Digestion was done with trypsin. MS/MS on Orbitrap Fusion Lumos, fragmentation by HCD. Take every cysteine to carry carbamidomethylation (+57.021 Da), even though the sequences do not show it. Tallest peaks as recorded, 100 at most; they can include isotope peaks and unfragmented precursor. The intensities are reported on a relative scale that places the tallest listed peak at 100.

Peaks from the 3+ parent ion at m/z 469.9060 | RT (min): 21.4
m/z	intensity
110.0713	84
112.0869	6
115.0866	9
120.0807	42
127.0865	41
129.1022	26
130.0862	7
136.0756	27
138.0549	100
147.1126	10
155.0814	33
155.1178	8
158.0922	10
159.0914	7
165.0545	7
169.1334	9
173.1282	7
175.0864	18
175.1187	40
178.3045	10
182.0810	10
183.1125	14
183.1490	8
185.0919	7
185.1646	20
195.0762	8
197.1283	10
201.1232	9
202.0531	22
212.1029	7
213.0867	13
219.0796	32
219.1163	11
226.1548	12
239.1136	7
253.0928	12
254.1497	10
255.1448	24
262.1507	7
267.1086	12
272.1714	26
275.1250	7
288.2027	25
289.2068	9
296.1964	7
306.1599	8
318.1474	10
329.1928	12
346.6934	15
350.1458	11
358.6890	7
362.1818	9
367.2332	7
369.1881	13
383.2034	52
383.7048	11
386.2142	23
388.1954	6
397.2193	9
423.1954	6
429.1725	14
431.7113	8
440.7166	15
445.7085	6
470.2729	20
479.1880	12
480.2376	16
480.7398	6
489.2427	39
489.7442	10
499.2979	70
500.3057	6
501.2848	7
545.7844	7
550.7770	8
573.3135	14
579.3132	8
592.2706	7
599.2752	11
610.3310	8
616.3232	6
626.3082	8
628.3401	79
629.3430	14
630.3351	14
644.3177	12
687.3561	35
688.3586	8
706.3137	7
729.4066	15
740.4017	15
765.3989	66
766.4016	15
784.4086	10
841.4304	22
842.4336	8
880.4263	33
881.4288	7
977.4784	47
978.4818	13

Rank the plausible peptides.
AM(ox)VLPDHEINPR
Estimated confidence: 0.99
Runners-up: -

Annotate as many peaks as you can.
ion	m/z
y1	175.1187
y2	272.1714
y3	386.2142
y4	499.2979
y5	628.3401
y6	765.3989
y6 2+	383.2034
y7	880.4263
y7 2+	440.7166
y8	977.4784
y8 2+	489.2427
y9 2+	545.7844
b2	219.0796
b3	318.1474
y1-NH3	158.0922
y2-NH3	255.1448
y3-NH3	369.1881
y5-H2O	610.3310
y5-NH3 2+	306.1599
y7-H2O 2+	431.7113
y8-H2O 2+	480.2376
b2-CH4SO	155.0814
b3-CH4SO	254.1497
b4-CH4SO	367.2332
b6-CH4SO	579.3132
int(PD-CO)	185.0919
int(NP)	212.1029
int(PD)	213.0867
int(HE-CO)	239.1136
int(DH)	253.0928
int(HE)	267.1086
int(PDH)	350.1458
int(PDHE)	479.1880
int(PDHEI)	592.2706
int(PDHEIN)	706.3137
imm. H	110.0713
imm. R-NH3	112.0869
y6 2+ M+1	383.7048
y8-H2O 2+ M+1	480.7398
y8 2+ M+1	489.7442
y4 M+1	500.3057
y5 M+1	629.3430
y6 M+1	766.4016
y7 M+1	881.4288
y8 M+1	978.4818

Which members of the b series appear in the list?
b2 and b3.

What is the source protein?
Chorion peroxidase (O3P69_004221, A0AAW0UJ18), residues 722 to 733.

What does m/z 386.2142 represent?
Ion: y3. m/z: 386.2142. Corresponds to the last 3 residues (NPR), charge 1+.

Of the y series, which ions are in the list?
y1, y2, y3, y4, y5, y6, y7, y8 and y9.